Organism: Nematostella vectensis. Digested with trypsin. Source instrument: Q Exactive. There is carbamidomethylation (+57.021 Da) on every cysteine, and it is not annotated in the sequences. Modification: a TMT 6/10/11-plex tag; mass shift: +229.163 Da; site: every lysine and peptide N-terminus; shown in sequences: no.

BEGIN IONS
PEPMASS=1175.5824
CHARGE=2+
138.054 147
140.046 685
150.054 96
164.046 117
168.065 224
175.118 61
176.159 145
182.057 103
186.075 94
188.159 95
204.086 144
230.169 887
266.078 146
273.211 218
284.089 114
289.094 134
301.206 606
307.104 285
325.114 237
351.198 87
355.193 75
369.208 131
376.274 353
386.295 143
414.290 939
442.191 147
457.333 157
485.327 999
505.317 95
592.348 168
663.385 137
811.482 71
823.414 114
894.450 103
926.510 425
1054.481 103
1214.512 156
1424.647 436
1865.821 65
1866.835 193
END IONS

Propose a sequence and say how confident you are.
ALAPTQDPICCACASEK
P(correct): 99%

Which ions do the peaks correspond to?
376.27 y1+ | 505.32 y2+ | 592.35 y3+ | 663.39 y4+ | 823.41 y5+ | 894.45 y6+ | 1054.48 y7+ | 1214.51 y8+ | 1424.65 y10+ | 1865.82 y14+ | 301.21 b1+ | 414.29 b2+ | 485.33 b3+ | 811.48 b6+ | 926.51 b7+ | 273.21 a1+ | 386.30 a2+ | 457.33 a3+ | 442.19 internal PTQD | 230.17 whole tag